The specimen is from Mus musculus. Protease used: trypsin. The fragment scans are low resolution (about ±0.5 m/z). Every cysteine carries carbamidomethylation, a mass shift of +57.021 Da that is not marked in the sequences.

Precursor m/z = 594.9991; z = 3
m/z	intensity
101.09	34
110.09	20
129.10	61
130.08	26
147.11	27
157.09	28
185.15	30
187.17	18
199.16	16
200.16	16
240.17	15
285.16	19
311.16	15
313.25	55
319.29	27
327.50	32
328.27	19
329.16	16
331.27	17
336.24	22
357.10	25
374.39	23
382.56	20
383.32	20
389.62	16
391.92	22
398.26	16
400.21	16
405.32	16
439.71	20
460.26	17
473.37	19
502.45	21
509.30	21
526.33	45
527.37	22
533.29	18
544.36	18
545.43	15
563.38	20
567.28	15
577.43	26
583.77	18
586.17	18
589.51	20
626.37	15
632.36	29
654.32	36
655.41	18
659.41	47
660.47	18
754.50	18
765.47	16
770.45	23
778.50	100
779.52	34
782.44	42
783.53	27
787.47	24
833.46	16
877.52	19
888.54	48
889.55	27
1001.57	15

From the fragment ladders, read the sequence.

The uncharged mass of the precursor at m/z 594.9991 (3+) is 1781.975 Da.

y ions, from the C-terminus, starting at water plus a proton (19.018):
y1 147.11: +128.09 = K/Q
y3 331.27: +184.16 = a gap that fits A + L/I, or P + S (order open)
y4 460.26: +128.99 = E
y6 659.41: +199.15 = a gap that fits A + K/Q (order open)
y7 787.47: +128.06 = K/Q
y8 888.54: +101.07 = T
y9 1001.57: +113.03 = L/I
Final y -> MH+: 781.41 = unidentified residues

b ladder, starting at 1.007 for a proton, read from the N-terminus:
b2 285.16: +284.15 = a gap that fits F + H, or H + M(+15.99), or K/Q + R (order open)
b3 398.26: +113.10 = L/I
b4 526.33: +128.07 = K/Q
b5 654.32: +127.99 = K/Q
b6 782.44: +128.12 = K/Q

Combined: <284.15>L(K/Q)(K/Q)(K/Q)LT(K/Q)<199.15>E<184.16>(K/Q). These steps give only the mass of each gap. Leu and Ile weigh the same, so both are written L.

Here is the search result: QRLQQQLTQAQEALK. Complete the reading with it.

284.15: QR, 284.160 by calculation
199.15: AQ, 199.096 by calculation
184.16: AL, 184.121 by calculation
Total: 1781.975 Da calculated, 1781.975 Da from the precursor.

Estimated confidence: near certain, 98%
Fragment matches:
101.09 a1
129.10 y1-H2O
147.11 y1
285.16 b2
313.25 y3-H2O
327.50 b5^2
331.27 y3
391.92 b6^2
398.26 b3
460.26 y4
509.30 b4-NH3
526.33 b4
626.37 a5
654.32 b5
655.41 b5 isotope
659.41 y6
660.47 y6 isotope
754.50 a6
770.45 y7-NH3
782.44 b6
783.53 b6 isotope
787.47 y7
877.52 b7-H2O
888.54 y8
889.55 y8 isotope
1001.57 y9